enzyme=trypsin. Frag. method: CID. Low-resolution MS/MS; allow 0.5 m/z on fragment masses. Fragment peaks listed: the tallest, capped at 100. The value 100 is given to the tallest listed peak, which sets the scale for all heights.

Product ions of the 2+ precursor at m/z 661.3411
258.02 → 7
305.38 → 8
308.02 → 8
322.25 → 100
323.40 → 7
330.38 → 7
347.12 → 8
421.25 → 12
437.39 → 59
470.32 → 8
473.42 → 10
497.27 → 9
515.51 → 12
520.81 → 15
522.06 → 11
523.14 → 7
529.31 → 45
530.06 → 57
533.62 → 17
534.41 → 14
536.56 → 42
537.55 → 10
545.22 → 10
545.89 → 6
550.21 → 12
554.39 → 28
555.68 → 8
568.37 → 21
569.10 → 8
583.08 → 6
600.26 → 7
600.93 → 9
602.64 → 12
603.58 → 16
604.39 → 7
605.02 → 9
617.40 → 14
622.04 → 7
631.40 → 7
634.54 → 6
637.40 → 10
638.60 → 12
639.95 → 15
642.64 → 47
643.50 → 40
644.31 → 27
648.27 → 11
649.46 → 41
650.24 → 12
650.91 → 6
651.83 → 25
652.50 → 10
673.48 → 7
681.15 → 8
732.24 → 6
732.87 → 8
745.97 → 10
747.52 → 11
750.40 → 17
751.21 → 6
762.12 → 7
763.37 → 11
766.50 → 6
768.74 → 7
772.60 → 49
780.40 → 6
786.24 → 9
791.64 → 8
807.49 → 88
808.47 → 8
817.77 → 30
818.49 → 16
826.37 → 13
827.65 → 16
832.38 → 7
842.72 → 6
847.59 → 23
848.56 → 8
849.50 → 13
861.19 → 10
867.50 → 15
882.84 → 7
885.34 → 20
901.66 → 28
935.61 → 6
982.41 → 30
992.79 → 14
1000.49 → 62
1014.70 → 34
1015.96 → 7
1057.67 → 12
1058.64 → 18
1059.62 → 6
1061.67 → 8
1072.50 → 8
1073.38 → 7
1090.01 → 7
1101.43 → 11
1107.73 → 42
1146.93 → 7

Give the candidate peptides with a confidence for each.
LTDGQGTLVDFR - 0.99

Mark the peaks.
y(2) at 322.25, b(3) at 330.38, y(3) at 437.39, b(5)-18 at 497.27, y(4) at 536.56, y(4) iso1 at 537.55, b(6)-18 or y(10)^2+ at 554.39, y(11)^2+ at 605.02, y(5)-18 at 631.40, y(5) at 649.46, prec-18^2+ at 652.50, b(7) at 673.48, y(6) at 750.40, y(6) iso1 at 751.21, y(7) at 807.49, y(7) iso1 at 808.47, b(9)-18 at 867.50, b(9) at 885.34, y(8) at 935.61, b(10) at 1000.49, y(10) at 1107.73